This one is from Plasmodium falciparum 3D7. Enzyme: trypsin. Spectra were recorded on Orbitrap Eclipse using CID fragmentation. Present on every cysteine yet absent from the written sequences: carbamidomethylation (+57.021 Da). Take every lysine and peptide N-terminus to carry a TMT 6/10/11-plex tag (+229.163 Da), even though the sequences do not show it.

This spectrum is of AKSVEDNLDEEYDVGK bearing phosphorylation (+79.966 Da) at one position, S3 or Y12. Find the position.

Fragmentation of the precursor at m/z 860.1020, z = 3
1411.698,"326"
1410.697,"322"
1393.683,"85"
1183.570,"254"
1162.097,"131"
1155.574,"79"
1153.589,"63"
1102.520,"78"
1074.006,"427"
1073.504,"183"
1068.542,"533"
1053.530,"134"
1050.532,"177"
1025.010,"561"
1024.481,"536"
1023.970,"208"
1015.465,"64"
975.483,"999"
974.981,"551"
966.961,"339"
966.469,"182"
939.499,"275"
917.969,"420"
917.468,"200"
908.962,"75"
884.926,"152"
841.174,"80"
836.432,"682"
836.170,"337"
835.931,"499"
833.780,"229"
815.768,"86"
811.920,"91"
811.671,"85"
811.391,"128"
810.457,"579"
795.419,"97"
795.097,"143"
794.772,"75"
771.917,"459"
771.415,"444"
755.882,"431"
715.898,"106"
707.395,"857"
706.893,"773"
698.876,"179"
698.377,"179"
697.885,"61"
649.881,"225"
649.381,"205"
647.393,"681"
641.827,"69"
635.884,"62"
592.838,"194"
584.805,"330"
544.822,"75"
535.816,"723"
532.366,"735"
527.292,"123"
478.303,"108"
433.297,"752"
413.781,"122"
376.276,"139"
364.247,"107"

It sits on S3: AKS(ph)VEDNLDEEYDVGK. The modification must be on S3, not on Y12, to fit b9++ at 755.882, y5 at 810.457 and y7 at 1068.542.

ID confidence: 99%
Labelled peaks:
376.276 → y1
433.297 → y2
532.366 → y3
647.393 → y4
810.457 → y5
939.499 → y6
1068.542 → y7
1183.570 → y8
1410.697 → y10
527.292 → b5++
584.805 → b6++
641.827 → b7++
755.882 → b9++
884.926 → b11++
1023.970 → b13++
1073.504 → b14++
1050.532 → y7-H2O
364.247 → b3-H3PO4++
413.781 → b4-H3PO4++
478.303 → b5-H3PO4++
535.816 → b6-H3PO4++
592.838 → b7-H3PO4++
649.381 → b8-H3PO4++
706.893 → b9-H3PO4++
771.415 → b10-H3PO4++
811.391 → b10-H2O++
835.931 → b11-H3PO4++
917.468 → b12-H3PO4++
974.981 → b13-H3PO4++
1015.465 → b13-NH3++
649.881 → b8-H3PO4++ iso1
707.395 → b9-H3PO4++ iso1
771.917 → b10-H3PO4++ iso1
836.432 → b11-H3PO4++ iso1
917.969 → b12-H3PO4++ iso1
975.483 → b13-H3PO4++ iso1
1074.006 → b14++ iso1
1411.698 → y10 iso1